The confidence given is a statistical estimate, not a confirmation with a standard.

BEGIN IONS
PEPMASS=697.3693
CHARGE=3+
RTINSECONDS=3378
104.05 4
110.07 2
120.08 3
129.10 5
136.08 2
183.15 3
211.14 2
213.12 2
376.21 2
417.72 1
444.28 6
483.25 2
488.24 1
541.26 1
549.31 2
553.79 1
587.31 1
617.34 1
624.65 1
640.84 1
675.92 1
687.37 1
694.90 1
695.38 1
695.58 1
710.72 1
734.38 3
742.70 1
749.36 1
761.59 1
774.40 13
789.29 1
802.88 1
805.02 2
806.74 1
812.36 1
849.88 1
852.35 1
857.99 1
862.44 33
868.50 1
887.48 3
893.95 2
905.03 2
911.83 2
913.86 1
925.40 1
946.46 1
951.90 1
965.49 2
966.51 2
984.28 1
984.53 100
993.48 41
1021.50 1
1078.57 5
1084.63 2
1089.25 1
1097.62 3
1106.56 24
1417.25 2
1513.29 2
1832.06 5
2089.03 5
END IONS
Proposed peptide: IRETSFQMLPISNEPISK
Match confidence: 99%
Not ruled out: n/a
Modifications: none
Precursor mass error: -0.8 ppm
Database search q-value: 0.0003
Protein: Leucine-rich repeat transmembrane protein FLRT3 (FLRT3, F1N0R7)
Protein positions: 589-606
Protein's organism: Bos taurus
Precursor neutral mass: 2089.086 Da
Residues whose order the peaks leave open: I1-S5, N13-E14, P15-K18
Identified fragments: 104.05 [imm(M)] | 120.08 [imm(F)] | 129.10 [y1-H2O] | 183.15 [int LP-CO] | 211.14 [int LP] | 444.28 [y4] | 488.24 [b8-H2O^2+] | 541.26 [int PISNE] | 549.31 [y10^2+] | 553.79 [b9^2+] | 587.31 [b5] | 687.37 [y6] | 734.38 [b6] | 774.40 [y7] | 862.44 [b7] | 887.48 [y8] | 965.49 [a8] | 984.53 [y9] | 993.48 [b8] | 1078.57 [a9] | 1097.62 [y10] | 1106.56 [b9]

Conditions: Taxonomy: Bos taurus. The peptides went into the measurement without being digested by a protease.